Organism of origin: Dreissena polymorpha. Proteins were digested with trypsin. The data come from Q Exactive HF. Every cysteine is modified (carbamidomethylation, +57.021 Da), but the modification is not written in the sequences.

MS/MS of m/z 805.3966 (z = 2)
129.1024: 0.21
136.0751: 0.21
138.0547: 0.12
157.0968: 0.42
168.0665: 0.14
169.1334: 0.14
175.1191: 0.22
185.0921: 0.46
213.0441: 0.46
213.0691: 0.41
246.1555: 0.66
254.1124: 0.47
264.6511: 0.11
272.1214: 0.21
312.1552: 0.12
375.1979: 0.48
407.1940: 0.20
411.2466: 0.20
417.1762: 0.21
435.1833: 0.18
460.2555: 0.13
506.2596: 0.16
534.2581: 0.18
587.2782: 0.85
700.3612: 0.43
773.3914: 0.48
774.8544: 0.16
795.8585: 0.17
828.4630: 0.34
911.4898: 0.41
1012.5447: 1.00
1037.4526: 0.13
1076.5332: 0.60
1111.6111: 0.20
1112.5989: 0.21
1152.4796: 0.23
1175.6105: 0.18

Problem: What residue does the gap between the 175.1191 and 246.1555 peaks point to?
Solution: The observed gap, 71.0364, agrees with the residue mass of alanine (A), 71.0371.

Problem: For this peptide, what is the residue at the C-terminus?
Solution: Arginine, symbol R.

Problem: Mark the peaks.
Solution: 136.0751 is Imm-Y, 157.0968 is a2, 175.1191 is y1, 185.0921 is b2, 246.1555 is y2, 254.1124 is b3-H2O, 272.1214 is b3, 375.1979 is y3, 407.1940 is a4, 417.1762 is b4-H2O, 435.1833 is b4, 506.2596 is a5, 534.2581 is b5, 587.2782 is y5, 700.3612 is y6, 828.4630 is y7, 911.4898 is y8-CH4SO, 1012.5447 is y9-CH4SO, 1076.5332 is y9, 1111.6111 is y10-CH4SO, 1175.6105 is y10

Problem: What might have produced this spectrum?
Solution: SPSYVTM(+15.99)KLPDEAR
Chance of being right: 99%

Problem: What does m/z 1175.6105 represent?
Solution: The peak at m/z 1175.6105 belongs to y10, i.e. the last 10 residues (VTMKLPDEAR), charge 1+.

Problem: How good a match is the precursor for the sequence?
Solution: The deviation from the calculated m/z of 805.3982 is -1.9 ppm.